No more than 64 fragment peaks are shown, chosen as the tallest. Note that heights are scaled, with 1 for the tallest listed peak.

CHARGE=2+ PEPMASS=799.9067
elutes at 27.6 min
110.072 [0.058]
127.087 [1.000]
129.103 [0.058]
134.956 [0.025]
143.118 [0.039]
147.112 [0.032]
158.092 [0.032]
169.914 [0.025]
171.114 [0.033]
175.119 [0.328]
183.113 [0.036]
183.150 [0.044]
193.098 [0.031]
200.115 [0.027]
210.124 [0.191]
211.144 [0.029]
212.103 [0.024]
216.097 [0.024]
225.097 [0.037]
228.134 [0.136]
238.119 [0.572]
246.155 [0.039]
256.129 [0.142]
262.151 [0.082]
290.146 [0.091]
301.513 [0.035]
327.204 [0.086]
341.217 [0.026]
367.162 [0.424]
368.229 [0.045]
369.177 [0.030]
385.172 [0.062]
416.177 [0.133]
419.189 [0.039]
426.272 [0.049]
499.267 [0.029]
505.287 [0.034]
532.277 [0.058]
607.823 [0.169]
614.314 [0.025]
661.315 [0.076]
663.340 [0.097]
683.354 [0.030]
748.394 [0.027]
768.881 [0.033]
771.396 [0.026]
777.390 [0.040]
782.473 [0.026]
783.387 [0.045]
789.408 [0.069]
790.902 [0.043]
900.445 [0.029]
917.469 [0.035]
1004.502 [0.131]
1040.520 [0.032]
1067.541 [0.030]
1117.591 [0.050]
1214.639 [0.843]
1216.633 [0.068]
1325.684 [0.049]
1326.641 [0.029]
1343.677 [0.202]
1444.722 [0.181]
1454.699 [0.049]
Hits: {"[+57.0215]-PTEPLSQKEIEDR": 0.80}
Observed mass: 1597.799 Da
Matched peaks:
a1+	127.087
y1-NH3+	158.092
y1+	175.119
int. PL-CO	183.150
int. PL	211.144
int. SQ	216.097
a2+	228.134
b2-H2O+	238.119
b2+	256.129
y2+	290.146
b3-H2O+	367.162
b3+	385.172
y3+	419.189
y4+	532.277
y10++	607.823
y5+	661.315
y11-H2O++	663.340
y6-H2O+	771.396
y6+	789.408
precursor-H2O++	790.902
y7-NH3+	900.445
y7+	917.469
y8+	1004.502
b9+	1067.541
y9+	1117.591
y10+	1214.639
y11-H2O+	1325.684
y11-NH3+	1326.641
y11+	1343.677
y12+	1444.722

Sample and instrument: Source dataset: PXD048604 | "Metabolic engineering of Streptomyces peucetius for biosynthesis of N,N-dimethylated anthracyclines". Organism of origin: Streptomyces peucetius subsp. caesius. The proteins had been digested by trypsin. Run on Q Exactive HF, fragmented with HCD.